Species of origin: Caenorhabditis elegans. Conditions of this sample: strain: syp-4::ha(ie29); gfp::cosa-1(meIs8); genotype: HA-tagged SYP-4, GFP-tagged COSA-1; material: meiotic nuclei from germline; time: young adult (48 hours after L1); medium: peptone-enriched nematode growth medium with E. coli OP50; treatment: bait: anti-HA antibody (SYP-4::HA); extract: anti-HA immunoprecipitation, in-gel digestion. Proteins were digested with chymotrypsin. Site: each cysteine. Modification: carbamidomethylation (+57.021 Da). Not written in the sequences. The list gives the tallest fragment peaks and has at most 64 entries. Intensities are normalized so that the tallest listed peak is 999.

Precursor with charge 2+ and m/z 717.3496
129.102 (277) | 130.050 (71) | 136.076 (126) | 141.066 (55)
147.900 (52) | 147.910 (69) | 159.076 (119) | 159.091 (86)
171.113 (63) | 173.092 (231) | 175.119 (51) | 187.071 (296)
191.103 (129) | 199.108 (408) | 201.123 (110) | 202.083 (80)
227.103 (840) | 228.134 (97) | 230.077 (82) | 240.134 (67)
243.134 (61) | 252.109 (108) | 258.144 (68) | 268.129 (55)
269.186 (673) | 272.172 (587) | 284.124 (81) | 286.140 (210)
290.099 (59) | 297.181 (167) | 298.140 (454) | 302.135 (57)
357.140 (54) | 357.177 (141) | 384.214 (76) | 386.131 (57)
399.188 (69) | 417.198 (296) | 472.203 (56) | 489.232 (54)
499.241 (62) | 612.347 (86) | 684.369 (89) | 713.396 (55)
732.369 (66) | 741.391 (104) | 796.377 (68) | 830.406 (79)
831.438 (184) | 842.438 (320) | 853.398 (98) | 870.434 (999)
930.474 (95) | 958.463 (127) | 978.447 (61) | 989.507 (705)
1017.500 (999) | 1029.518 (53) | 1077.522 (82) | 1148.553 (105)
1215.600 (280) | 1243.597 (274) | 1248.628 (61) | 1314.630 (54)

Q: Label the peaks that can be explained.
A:
191.103: y2 +AT
417.198: y4 +PE
978.447: y8
1077.522: y9 +V
1148.553: y10 +A
187.071: b2 +GE
286.140: b3 +V
357.177: b4 +A
612.347: b6 +VR
741.391: b7 +E
870.434: b8 +E
1017.500: b9 +F
1243.597: b11 +PE
1314.630: b12 +A
173.092: y2-H2O
302.135: y3-H2O
399.188: y4-H2O
268.129: b3-H2O
853.398: b8-NH3
159.076: a2
258.144: a3
713.396: a7
842.438: a8
989.507: a9
1215.600: a11
298.140: int. PEA

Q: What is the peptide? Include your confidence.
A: GEVAVREEFPEAT, confident, 99%

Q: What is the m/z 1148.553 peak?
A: The peak at m/z 1148.553 is y10: the last 10 residues (AVREEFPEAT), charge 1+.

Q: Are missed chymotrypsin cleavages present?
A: Zero.

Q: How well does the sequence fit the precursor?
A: Calculated m/z: 717.3490; error: +0.9 ppm.

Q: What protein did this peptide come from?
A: NADH dehydrogenase [ubiquinone] 1 alpha subcomplex subunit 9, mitochondrial (nduf-9, Q9N3H3), residues 200 to 212.